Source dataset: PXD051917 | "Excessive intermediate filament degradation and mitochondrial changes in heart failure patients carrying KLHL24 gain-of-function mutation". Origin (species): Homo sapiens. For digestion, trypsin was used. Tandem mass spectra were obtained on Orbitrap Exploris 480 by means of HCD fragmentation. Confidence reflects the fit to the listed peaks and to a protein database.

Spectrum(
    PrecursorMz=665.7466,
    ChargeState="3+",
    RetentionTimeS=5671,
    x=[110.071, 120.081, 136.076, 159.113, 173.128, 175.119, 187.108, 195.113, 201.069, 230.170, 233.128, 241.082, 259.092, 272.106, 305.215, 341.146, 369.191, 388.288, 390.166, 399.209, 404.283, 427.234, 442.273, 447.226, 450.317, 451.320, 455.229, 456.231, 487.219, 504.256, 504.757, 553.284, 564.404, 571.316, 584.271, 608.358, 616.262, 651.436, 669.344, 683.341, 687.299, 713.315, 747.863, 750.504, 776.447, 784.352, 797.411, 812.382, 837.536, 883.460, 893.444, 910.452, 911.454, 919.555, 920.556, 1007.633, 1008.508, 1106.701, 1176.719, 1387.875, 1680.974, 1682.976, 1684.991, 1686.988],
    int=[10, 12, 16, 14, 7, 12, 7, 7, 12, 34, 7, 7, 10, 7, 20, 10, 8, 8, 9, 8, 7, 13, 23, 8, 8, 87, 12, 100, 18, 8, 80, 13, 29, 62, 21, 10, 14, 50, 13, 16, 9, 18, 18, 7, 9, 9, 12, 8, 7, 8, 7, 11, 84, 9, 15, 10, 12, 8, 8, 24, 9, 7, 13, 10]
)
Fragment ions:
y10 1387.875
cleaved tag 305.215
y1 175.119
Imm-F 120.081
y6 1007.633
b3 608.358
b5 776.447
y7 1106.701
Putative IDs:
* [TMTpro]-TTTPALVFGK[TMTpro]PVR	0.65
Precursor neutral mass: 1994.218 Da